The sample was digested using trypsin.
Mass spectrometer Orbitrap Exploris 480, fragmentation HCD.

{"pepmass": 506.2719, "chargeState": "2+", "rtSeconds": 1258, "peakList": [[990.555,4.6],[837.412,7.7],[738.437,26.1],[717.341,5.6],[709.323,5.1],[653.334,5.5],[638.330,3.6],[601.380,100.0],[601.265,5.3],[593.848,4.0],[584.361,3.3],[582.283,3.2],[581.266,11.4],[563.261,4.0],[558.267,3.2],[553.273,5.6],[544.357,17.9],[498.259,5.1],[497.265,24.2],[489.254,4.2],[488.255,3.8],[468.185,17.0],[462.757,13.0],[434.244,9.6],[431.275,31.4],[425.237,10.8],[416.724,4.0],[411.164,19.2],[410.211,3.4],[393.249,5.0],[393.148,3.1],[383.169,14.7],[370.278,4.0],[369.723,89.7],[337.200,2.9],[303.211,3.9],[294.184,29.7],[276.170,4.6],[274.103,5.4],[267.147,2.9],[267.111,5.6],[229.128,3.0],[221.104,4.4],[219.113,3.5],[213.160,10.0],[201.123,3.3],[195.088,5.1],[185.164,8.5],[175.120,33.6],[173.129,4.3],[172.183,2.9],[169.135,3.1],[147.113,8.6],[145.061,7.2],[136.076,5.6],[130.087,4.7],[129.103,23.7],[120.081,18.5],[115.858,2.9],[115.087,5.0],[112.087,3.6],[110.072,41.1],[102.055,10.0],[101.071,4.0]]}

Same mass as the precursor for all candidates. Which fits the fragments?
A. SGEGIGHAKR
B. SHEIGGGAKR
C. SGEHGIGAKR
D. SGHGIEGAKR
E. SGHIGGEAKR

C, i.e. SGEHGIGAKR. The b and y ion matches total 10 for A, 7 for B, 16 for C, 10 for D and 7 for E.

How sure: 0.99
Peak assignments:
y1: 175.120
y2: 303.211
y4: 431.275
y5: 544.357
y6: 601.380
y7: 738.437
y7++: 369.723
y8++: 434.244
y9++: 462.757
b2: 145.061
b3: 274.103
b4: 411.164
b5: 468.185
b6: 581.266
b8: 709.323
b9: 837.412
y6-NH3: 584.361
y8-H2O++: 425.237
b4-H2O: 393.148
b6-H2O: 563.261
b9-H2O++: 410.211
a4: 383.169
a6: 553.273
precursor-H2O++: 497.265
int HG: 195.088
int EH: 267.111
E immonium: 102.055
H immonium: 110.072
R-NH3 immonium: 112.087